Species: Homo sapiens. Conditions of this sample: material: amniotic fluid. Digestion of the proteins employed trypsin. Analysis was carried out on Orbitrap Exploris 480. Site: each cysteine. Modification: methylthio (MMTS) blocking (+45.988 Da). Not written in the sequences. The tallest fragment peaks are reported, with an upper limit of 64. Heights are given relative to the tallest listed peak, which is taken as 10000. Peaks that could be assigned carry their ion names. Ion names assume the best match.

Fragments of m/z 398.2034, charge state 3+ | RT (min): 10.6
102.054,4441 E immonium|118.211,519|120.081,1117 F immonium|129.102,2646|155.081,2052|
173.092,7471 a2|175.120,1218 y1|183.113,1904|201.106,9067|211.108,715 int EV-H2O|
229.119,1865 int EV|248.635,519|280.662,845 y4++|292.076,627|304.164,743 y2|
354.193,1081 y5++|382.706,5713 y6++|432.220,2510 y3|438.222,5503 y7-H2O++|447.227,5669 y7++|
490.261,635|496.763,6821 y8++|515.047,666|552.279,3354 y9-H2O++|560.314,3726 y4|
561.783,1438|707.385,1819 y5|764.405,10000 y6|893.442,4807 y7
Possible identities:
1) AEVEGFKQER | 0.99
PTMs: none
Theoretical neutral mass: 1191.5884 Da
Precursor error: -0.0 ppm
Explained intensity: 78%
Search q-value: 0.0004
Species: Homo sapiens
Observed mass: 1191.588 Da
Order not fixed by the main ion series: A1-E2